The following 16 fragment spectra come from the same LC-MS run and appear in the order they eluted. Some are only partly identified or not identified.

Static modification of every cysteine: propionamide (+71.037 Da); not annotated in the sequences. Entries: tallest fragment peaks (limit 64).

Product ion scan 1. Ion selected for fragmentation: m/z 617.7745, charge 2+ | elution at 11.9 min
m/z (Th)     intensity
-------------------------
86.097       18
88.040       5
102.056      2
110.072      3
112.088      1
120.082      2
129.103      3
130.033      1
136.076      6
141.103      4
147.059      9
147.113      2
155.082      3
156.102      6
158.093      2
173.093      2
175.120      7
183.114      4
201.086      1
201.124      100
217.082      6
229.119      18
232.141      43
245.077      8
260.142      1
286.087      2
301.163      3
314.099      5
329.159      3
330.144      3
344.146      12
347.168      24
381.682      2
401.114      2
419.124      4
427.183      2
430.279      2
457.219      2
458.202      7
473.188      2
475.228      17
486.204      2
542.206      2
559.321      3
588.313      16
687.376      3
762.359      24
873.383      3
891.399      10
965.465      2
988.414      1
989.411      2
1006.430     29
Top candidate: DIDECLQN[Deamidated]GR
Assignment confidence: high
Could also be: n/a
Peak identities: 86.097 Imm-L/I, 88.040 a1, 102.056 Imm-E, 112.088 Imm-R-NH3, 158.093 y1-NH3, 175.120 y1, 201.124 a2, 217.082 internal-DE-CO, 229.119 b2, 232.141 y2, 245.077 internal-DE, 329.159 y3-H2O, 330.144 y3-NH3, 344.146 b3, 347.168 y3, 381.682 y6^2, 401.114 internal-DEC-H2O, 419.124 internal-DEC, 457.219 y4-H2O, 458.202 y4-NH3, 473.188 b4, 475.228 y4, 588.313 y5, 762.359 y6, 873.383 y7-H2O, 891.399 y7, 988.414 y8-H2O, 989.411 y8-NH3, 1006.430 y8

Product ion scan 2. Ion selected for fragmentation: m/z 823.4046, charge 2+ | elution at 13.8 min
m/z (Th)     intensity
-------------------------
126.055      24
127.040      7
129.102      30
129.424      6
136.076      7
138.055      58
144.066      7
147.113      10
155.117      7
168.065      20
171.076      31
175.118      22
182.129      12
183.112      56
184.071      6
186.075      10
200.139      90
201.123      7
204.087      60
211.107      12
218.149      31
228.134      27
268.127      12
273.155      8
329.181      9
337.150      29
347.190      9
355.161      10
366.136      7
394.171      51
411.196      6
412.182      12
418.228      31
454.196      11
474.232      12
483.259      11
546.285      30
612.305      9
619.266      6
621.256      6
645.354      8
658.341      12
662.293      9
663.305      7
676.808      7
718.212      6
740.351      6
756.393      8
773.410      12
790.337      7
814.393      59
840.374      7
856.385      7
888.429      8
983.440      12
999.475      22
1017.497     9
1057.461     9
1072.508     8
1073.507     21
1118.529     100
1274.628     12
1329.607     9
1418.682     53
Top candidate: QVGSGVTT[Formyl]DQVQAEAK
Assignment confidence: fairly high
Could also be: n/a
Peak identities: 129.102 y1-H2O, 147.113 y1, 200.139 a2, 201.123 y2-NH3, 211.107 b2-NH3, 218.149 y2, 228.134 b2, 268.127 b3-NH3, 329.181 y3-H2O, 347.190 y3, 355.161 b4-NH3, 411.196 b5-H2O, 412.182 b5-NH3, 418.228 y4, 546.285 y5, 612.305 b7-NH3, 645.354 y6, 740.351 b8-H2O, 756.393 y7-NH3, 773.410 y7, 814.393 parent-H2O^2, 888.429 y8, 983.440 b10-H2O, 999.475 y9-H2O, 1118.529 y10, 1274.628 y12, 1418.682 y14

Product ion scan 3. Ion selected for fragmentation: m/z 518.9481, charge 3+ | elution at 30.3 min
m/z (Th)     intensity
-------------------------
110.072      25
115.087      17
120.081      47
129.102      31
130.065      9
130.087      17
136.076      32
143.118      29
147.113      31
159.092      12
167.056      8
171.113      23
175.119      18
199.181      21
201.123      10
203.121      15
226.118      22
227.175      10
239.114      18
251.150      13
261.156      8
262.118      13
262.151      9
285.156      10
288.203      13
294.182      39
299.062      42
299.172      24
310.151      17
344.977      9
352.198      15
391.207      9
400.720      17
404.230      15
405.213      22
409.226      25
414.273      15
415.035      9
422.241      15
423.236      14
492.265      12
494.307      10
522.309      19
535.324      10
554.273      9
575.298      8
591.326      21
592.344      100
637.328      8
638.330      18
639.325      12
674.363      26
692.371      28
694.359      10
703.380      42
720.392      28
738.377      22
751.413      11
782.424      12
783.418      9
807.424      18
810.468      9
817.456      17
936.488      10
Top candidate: VATHLS[Formyl]TPQGLQFK
Assignment confidence: medium
Could also be: VATHLST[Formyl]PQGLQFK [very low]
Peak identities for the first candidate: 110.072 Imm-H, 120.081 Imm-F, 129.102 y1-H2O, 130.087 y1-NH3, 143.118 a2, 147.113 y1, 171.113 b2, 226.118 internal-PQ, 239.114 internal-TH, 251.150 internal-HL, 294.182 y2, 299.172 internal-QGL, 310.151 internal-ATH, 352.198 y6-NH3^2, 391.207 b4-H2O, 400.720 y7-NH3^2, 404.230 y3-H2O, 405.213 y3-NH3, 422.241 y3, 423.236 internal-ATHL, 494.307 a5, 522.309 b5, 535.324 y4, 592.344 y5, 637.328 b6, 703.380 y6-NH3, 738.377 b7, 817.456 y7

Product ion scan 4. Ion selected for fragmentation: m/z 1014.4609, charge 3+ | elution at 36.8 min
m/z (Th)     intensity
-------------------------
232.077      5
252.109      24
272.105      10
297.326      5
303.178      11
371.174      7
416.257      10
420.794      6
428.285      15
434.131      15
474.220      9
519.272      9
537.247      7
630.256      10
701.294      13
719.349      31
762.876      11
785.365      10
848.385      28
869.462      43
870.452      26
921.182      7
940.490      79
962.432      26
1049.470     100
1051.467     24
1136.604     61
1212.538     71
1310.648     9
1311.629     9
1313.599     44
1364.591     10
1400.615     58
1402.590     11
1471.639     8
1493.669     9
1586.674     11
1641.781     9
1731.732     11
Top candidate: KSPCPSVVAPVCGSDASTYSNECELQR as its M+1 isotope
Assignment confidence: high
Could also be: n/a
Peak identities: 272.105 internal-PC, 303.178 y2, 371.174 internal-PVC, 416.257 y3, 434.131 internal-CGSD, 519.272 b10^2, 630.256 internal-PVCGSD, 719.349 y5, 785.365 b15^2, 848.385 y6, 869.462 b8, 940.490 b9, 962.432 y7, 1049.470 y8, 1136.604 b11, 1212.538 y9, 1310.648 b12, 1313.599 y10, 1364.591 y24^2, 1400.615 y11, 1471.639 y12, 1586.674 y13

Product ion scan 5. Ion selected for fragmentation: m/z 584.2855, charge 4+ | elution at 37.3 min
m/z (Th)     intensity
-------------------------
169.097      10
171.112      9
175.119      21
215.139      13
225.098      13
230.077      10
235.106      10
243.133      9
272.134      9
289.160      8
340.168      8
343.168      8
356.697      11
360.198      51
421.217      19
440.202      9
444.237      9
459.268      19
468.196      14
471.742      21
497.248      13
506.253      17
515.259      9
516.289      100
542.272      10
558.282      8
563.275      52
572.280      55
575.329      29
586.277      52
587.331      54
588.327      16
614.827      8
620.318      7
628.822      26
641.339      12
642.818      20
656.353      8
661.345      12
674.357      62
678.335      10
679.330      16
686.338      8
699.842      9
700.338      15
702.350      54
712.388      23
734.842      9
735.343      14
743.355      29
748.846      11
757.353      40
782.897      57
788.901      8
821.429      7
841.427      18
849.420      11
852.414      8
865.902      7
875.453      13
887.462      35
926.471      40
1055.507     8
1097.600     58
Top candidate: RLTGFHETS[Formyl]NINDFSAGVANR
Assignment confidence: low
Could also be: RLTGFHETSNINDFS[Formyl]AGVANR [very low]
Peak identities for the first candidate: 171.112 internal-VA, 175.119 y1, 215.139 internal-LT, 230.077 internal-S[Formyl]N, 235.106 internal-FS, 272.134 y2-NH3, 289.160 y2, 343.168 y3-NH3, 356.697 b6^2, 360.198 y3, 421.217 b7^2, 459.268 y4, 471.742 b8^2, 516.289 y5, 575.329 b5, 586.277 b10^2, 587.331 y6, 642.818 b11^2, 656.353 y7-H2O, 674.357 y7, 699.842 b12^2, 700.338 b12^2+i, 712.388 b6, 748.846 b13-NH3^2, 757.353 b13^2, 821.429 y8, 841.427 b7, 865.902 b15-NH3^2

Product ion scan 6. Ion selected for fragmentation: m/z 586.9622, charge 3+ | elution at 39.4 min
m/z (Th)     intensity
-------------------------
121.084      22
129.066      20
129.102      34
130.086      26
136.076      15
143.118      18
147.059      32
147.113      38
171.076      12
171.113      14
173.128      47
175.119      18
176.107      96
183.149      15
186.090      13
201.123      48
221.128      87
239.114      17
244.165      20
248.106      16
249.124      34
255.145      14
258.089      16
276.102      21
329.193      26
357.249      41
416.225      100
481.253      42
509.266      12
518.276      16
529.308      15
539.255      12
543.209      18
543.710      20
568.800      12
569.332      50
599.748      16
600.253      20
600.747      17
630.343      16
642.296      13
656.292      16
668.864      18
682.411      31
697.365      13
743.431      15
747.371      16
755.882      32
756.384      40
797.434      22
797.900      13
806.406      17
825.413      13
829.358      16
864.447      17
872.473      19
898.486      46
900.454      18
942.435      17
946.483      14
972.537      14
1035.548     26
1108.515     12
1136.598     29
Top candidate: FTCTVTHTDLPS[Formyl]PLK
Assignment confidence: fairly high
Could also be: n/a
Peak identities: 129.102 y1-H2O, 130.086 y1-NH3, 147.113 y1, 221.128 a2, 249.124 b2, 357.249 y3, 509.266 y9-H2O^2, 518.276 y9^2, 568.800 y10^2, 569.332 y5, 668.864 y12^2, 682.411 y6, 747.371 y13-NH3^2, 755.882 y13^2, 756.384 y13^2+i, 797.434 y7, 806.406 y14^2, 898.486 y8, 1035.548 y9, 1136.598 y10

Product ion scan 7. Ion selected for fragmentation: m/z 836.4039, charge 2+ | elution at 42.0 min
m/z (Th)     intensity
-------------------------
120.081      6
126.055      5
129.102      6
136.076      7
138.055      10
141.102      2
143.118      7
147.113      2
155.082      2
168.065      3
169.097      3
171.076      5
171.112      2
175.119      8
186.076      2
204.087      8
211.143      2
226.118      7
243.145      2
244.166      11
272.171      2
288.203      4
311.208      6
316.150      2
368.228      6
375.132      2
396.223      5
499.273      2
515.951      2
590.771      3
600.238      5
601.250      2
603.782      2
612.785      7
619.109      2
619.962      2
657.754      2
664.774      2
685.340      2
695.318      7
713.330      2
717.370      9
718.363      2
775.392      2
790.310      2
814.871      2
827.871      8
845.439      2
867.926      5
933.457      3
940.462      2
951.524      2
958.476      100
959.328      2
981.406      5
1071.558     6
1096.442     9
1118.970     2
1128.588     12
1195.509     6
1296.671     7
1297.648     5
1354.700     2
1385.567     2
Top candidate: GPDGVCLSGGRGPQGDK as its M+1 isotope
Assignment confidence: low
Could also be: n/a
Peak identities: 129.102 y1-H2O, 147.113 y1, 155.082 b2, 600.238 b6, 603.782 b13-H2O^2, 612.785 b13^2, 695.318 b7-H2O, 713.330 b7, 940.462 y10-H2O, 958.476 y10, 1071.558 y11

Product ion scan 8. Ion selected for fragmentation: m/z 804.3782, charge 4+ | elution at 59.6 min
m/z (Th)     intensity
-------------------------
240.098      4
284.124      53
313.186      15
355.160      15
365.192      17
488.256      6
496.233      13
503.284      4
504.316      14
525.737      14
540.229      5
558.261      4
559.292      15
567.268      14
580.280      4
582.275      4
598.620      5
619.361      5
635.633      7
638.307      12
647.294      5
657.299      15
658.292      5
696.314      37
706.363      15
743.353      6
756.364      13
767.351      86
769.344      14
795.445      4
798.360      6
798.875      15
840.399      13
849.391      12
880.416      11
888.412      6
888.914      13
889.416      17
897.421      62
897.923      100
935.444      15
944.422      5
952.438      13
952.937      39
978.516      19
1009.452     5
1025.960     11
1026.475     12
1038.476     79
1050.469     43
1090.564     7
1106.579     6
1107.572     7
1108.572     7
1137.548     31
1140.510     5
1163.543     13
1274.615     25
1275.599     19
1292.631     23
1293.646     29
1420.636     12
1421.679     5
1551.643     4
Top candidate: NLHMAEAPADLEQPTSSFHVGTCFANAQR as its M+1 isotope
Assignment confidence: high
Could also be: n/a
Peak identities: 284.124 internal-PAD, 355.160 internal-EQP, 365.192 b3, 488.256 y4, 496.233 b4, 525.737 b10^2, 559.292 y5, 567.268 b5, 582.275 b11^2, 598.620 y16^3, 657.299 internal-PTSSFH, 696.314 b6, 706.363 y6, 767.351 b7, 798.360 y14^2, 840.399 y15-NH3^2, 880.416 y7, 888.412 b17-NH3^2, 888.914 y16-NH3^2, 889.416 y16-NH3^2+i, 897.421 y16^2, 897.923 y16^2+i, 935.444 b9, 952.438 y17-H2O^2, 952.937 y17-NH3^2, 1025.960 y18^2, 1038.476 y9, 1050.469 b10, 1137.548 y10, 1163.543 b11, 1274.615 y11, 1420.636 b13, 1421.679 y12

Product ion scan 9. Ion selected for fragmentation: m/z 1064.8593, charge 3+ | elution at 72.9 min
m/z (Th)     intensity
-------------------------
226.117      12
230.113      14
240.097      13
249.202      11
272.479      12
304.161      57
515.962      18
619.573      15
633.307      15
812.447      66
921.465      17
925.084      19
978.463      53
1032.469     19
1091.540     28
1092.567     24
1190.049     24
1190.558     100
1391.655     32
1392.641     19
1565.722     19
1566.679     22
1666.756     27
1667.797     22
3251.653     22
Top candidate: VLEDNKLPGAICSLTCGGADIGTAMAKDER as its M+2 isotope
Assignment confidence: low
Could also be: n/a
Peak identities: 226.117 internal-PGA, 230.113 internal-GTA, 304.161 y2, 812.447 b7, 978.463 y9, 1091.540 y10, 1190.049 y23^2, 1190.558 y23^2+i, 1391.655 y14, 1565.722 y15, 1666.756 y16

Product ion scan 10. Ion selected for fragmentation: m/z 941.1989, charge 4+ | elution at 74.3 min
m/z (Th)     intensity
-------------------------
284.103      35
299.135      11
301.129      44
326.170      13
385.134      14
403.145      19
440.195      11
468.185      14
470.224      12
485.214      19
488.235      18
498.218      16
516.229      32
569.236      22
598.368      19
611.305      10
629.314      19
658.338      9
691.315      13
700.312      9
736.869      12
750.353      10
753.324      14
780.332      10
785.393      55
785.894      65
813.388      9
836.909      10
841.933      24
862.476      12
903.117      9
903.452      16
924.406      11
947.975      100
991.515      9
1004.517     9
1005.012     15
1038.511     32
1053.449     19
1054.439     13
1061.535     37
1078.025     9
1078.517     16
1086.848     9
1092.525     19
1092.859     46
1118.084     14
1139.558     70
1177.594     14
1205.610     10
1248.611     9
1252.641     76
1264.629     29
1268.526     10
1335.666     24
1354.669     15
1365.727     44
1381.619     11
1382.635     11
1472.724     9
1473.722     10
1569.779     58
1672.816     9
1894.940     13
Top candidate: WNPSPPACEPNSCINLPDIPHASWETYPRPTK as its M+2 isotope
Assignment confidence: medium
Could also be: WNPSPPACEPN[Deamidated]SCINLPDIPHASWETYPRPTK as its M+1 isotope [very low]
Peak identities for the first candidate: 284.103 b2-NH3, 299.135 internal-NPS, 301.129 b2, 326.170 internal-LPD, 440.195 internal-PPAC, 468.185 b4-NH3, 485.214 b4, 569.236 internal-PPACE, 598.368 y5, 700.312 internal-PNSCIN, 736.869 y12^2, 750.353 b7, 785.393 y13^2, 785.894 y13^2+i, 841.933 y14^2, 862.476 y7, 903.117 y23^3, 903.452 y23^3+i, 924.406 b8, 947.975 y16^2, 991.515 y8, 1004.517 y17^2, 1005.012 y17^2+i, 1053.449 b9, 1061.535 y18^2, 1092.525 y28^3, 1092.859 y28^3+i, 1118.084 y19^2, 1177.594 y9, 1248.611 y21^2, 1264.629 y10, 1335.666 y11, 1472.724 y12, 1473.722 y12+i, 1569.779 y13, 1894.940 y16

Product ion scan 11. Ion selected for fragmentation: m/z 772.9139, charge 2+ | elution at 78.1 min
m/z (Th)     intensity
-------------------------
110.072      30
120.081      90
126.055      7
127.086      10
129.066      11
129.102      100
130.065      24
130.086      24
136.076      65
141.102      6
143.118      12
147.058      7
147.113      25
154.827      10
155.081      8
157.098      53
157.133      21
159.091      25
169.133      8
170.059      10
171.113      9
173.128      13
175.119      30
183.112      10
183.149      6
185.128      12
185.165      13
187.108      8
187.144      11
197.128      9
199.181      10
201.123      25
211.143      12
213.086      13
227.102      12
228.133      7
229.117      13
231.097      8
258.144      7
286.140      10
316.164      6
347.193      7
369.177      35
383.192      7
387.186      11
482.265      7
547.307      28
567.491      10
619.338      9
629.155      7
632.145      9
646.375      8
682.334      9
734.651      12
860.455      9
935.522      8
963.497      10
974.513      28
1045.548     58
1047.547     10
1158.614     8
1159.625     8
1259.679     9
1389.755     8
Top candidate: GVETIANDVVSLAT[Formyl]K
Assignment confidence: fairly high
Could also be: n/a
Peak identities: 129.102 a2, 130.086 y1-NH3, 147.113 y1, 157.098 b2, 258.144 a3, 286.140 b3, 347.193 y3, 369.177 b4-H2O, 387.186 b4, 482.265 b5-H2O, 547.307 y5, 646.375 y6, 974.513 y9, 1045.548 y10, 1259.679 y12

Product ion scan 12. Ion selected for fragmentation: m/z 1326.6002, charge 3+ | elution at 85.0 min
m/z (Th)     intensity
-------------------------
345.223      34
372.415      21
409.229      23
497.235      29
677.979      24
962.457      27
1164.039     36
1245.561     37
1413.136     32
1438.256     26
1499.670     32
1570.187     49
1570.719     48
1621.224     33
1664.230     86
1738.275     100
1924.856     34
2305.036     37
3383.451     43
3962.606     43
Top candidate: LSGNMFSTGSGNTYAYGVMDSGYRPN[Deamidated]LSPEEAYDLGR
Assignment confidence: very low
Could also be: n/a
Peak identities: 345.223 y3, 1164.039 y21^2, 1245.561 y22^2, 1413.136 y25^2, 1570.719 y29^2, 1621.224 y30^2, 1738.275 y32^2

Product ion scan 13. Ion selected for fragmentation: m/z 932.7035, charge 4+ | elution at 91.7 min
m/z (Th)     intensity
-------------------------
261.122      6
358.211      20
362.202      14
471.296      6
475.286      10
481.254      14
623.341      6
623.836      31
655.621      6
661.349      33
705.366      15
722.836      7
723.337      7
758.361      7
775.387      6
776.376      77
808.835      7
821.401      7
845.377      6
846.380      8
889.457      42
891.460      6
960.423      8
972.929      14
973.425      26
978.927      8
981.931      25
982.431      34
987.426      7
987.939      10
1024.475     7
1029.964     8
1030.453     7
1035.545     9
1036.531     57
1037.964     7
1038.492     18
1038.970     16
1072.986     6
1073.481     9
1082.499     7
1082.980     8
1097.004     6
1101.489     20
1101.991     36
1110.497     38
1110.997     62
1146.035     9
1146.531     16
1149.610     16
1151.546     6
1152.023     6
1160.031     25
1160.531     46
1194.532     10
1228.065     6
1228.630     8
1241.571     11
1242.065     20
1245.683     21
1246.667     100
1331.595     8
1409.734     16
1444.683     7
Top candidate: VFPHPQDCAQHLMNGDTLSGVYPIFLN[Deamidated]GELSQK
Assignment confidence: high
Could also be: n/a
Peak identities: 261.122 internal-YP, 358.211 internal-PIF, 362.202 y3, 471.296 internal-PIFL, 475.286 y4, 481.254 b4, 623.836 y11^2, 661.349 y6, 705.366 y12^2, 722.836 b12^2, 723.337 b12^2+i, 758.361 y7-H2O, 776.376 y7, 845.377 b14^2, 889.457 y8, 972.929 b17-H2O^2, 973.425 b17-NH3^2, 981.931 b17^2, 982.431 b17^2+i, 1029.964 b18-NH3^2, 1036.531 y9, 1072.986 b19-H2O^2, 1073.481 b19-NH3^2, 1101.489 b20-H2O^2, 1101.991 b20-NH3^2, 1110.497 b20^2, 1110.997 b20^2+i, 1149.610 y10, 1160.031 b21^2, 1160.531 b21^2+i, 1194.532 b10, 1241.571 b22^2, 1242.065 b22^2+i, 1246.667 y11, 1331.595 b11, 1409.734 y12, 1444.683 b12

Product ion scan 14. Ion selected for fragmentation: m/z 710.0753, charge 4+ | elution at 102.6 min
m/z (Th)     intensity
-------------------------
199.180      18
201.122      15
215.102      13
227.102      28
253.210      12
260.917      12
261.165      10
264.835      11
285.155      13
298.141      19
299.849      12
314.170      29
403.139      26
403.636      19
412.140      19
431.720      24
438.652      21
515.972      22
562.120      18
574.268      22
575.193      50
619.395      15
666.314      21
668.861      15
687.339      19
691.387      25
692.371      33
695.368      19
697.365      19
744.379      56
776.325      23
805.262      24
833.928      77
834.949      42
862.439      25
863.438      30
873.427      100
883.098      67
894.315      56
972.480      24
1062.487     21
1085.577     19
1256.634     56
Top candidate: MCDP[Oxidation]GMTAFEPEALGNLVEGLDFHR as its M+1 isotope
Assignment confidence: medium
Could also be: M[Oxidation]CDPGMTAFEPEALGNLVEGLDFHR as its M+1 isotope [very low]; MCDPGM[Oxidation]TAFEPEALGNLVEGLDFHR as its M+1 isotope [very low]
Peak identities for the first candidate: 285.155 internal-LGN, 298.141 internal-PEA, 314.170 internal-EAL, 574.268 y4, 744.379 y6, 805.262 b7-H2O, 833.928 y15^2, 873.427 y7, 894.315 b8, 972.480 y8, 1085.577 y9, 1256.634 y11

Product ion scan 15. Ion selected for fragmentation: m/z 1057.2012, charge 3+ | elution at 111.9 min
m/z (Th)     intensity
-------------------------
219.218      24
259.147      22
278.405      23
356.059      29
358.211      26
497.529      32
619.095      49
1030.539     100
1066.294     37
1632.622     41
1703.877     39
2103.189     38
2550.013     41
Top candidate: ISEQTYQLSRWTPIIKDIM[Oxidation]EDTIEDK as its M+1 isotope
Assignment confidence: low
Could also be: n/a
Peak identities: 1030.539 b17^2, 1703.877 b14

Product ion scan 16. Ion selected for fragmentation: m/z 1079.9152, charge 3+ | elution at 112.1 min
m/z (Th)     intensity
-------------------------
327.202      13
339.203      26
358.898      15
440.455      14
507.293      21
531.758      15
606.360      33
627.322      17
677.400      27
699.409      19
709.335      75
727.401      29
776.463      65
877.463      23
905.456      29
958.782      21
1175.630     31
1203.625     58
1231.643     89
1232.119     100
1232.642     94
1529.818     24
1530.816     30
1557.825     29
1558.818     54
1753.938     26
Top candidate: VAPAPAAVVPPTGPGMAPVPTGVFTDIPIS[Formyl]NIR
Assignment confidence: very low
Could also be: VAPAPAAVVPPTGPGMAPVPTGVFT[Formyl]DIPISNIR [very low]
Peak identities for the first candidate: 339.203 b4, 507.293 b6, 677.400 b8, 727.401 y6, 776.463 b9, 877.463 y16^2, 1203.625 y10, 1231.643 y24^2, 1557.825 y14, 1558.818 y14+i, 1753.938 y16

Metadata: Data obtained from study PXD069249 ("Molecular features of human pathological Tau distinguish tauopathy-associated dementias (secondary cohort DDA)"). The sample originates from Homo sapiens. Brain homogenised, sarkosyl-insoluble fraction isolated, FASP digestion with trypsin, C18 desalting; nanoLC (120 min gradient, C18) on Q Exactive, label-free DDA with HCD. The sample: material: brain tissue, Brodmann area 39; extract: sarkosyl-insoluble fraction; clinical group: progressive supranuclear palsy. Enzymatic digestion was performed using trypsin. MS instrument: Q Exactive HF | fragmentation: HCD.